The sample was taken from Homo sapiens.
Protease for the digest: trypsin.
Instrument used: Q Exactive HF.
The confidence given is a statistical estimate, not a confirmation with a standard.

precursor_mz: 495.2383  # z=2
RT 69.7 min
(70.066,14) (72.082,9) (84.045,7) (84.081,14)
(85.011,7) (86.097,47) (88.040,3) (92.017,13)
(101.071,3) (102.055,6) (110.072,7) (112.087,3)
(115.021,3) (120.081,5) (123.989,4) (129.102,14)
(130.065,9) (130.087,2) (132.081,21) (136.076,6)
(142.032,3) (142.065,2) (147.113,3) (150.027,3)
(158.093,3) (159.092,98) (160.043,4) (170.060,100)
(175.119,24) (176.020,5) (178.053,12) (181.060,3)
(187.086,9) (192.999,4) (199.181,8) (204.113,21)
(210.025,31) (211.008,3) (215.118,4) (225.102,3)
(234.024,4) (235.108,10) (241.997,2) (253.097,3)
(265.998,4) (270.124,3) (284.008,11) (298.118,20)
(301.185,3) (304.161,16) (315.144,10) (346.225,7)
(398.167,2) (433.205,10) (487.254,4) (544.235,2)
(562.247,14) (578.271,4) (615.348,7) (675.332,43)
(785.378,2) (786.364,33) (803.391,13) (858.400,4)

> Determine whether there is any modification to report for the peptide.
The answer is no.

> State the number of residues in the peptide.
Residue count: 7.

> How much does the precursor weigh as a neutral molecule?
The expression (m/z − 1.00728) × 2 evaluates to 988.462 Da.

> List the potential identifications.
WQLEEER
Match confidence: 99%

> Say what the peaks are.
159.092 -> W immonium, 86.097 -> L/I immonium, 675.332 -> y5, 786.364 -> y6-NH3, 175.119 -> y1, 298.118 -> b2-NH3, 304.161 -> y2, 562.247 -> y4, 803.391 -> y6, 315.144 -> b2, 433.205 -> y3, 84.045 -> E-H2O immonium, 102.055 -> E immonium, 158.093 -> y1-NH3, 112.087 -> R-NH3 immonium, 101.071 -> Q immonium, 544.235 -> y4-H2O, 785.378 -> y6-H2O